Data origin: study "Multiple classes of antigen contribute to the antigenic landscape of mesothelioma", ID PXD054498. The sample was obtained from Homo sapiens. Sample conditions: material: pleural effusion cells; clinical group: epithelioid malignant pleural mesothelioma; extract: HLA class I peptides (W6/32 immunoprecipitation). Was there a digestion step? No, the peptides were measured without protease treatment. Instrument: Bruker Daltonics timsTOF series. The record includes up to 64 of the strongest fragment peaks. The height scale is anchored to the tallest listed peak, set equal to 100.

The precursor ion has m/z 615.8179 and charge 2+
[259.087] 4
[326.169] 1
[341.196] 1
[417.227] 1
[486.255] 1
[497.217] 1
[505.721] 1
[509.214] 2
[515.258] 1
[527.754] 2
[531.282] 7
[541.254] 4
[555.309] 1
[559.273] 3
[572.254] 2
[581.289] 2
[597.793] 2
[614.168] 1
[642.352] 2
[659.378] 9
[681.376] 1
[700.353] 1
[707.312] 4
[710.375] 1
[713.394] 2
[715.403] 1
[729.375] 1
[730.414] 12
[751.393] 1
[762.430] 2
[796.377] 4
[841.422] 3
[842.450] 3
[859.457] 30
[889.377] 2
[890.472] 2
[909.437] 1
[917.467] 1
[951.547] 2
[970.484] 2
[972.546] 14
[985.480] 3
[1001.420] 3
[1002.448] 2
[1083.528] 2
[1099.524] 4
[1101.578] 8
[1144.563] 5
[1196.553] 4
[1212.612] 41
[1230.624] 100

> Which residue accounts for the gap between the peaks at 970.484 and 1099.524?
Gap of 129.040 observed, consistent with residue mass 129.043 for glutamate (E).

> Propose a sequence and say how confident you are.
EEIEAKNREL
Conf.: 0.99

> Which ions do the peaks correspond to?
{"parent": 1230.624, "y7": 859.457, "y8": 972.546, "y6": 730.414, "y5": 659.378, "y9": 1101.578, "y4": 531.282, "b2": 259.087, "b9-H2O²⁺": 541.254, "b7-H2O": 796.377, "b9": 1099.524, "y6-NH3": 713.394, "y5-NH3": 642.352, "b8": 970.484, "b5": 572.254, "b6": 700.353}

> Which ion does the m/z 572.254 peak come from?
It is b5 at m/z 572.254: the first 5 residues (EEIEA), charge 1+.

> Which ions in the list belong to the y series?
y4, y5, y6, y7, y8 and y9.

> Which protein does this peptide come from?
Regulator of nonsense transcripts 3B (UPF3B, Q9BZI7), residues 183 to 192.